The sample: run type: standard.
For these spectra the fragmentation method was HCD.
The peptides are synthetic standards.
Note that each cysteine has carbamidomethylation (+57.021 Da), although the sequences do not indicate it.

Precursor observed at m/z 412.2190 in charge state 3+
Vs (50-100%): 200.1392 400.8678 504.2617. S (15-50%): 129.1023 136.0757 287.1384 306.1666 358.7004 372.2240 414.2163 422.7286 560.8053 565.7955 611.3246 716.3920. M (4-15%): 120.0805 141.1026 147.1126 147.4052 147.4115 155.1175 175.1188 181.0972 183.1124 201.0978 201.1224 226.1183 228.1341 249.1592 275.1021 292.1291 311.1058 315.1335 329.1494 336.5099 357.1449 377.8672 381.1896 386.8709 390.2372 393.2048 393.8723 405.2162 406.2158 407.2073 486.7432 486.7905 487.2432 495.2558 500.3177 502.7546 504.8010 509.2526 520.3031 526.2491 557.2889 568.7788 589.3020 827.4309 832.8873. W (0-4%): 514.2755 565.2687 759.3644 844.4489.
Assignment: NLYQSEKPQK
Reliability: 0.99
Alternative assignments: n/a
Modified residues: none
Theoretical neutral mass: 1233.6354 Da
Intensity explained: 51%
Backbone bonds with an ion: 7 of 9
Neutral mass: 1233.635 Da
Annotation:
504.26  y8++
200.14  a2
414.22  y7-NH3++
358.70  y6++
422.73  y7++
129.10  y1-H2O
716.39  y6
372.22  y3
136.08  imm. Y
560.81  y9++
228.13  b2
495.26  y8-H2O++
292.13  internal YQ
147.11  y1
827.43  y7-NH3
406.22  parent-H2O+++
500.32  y4
405.22  internal LYQ
226.12  internal PQ
336.51  y8+++
844.45  y7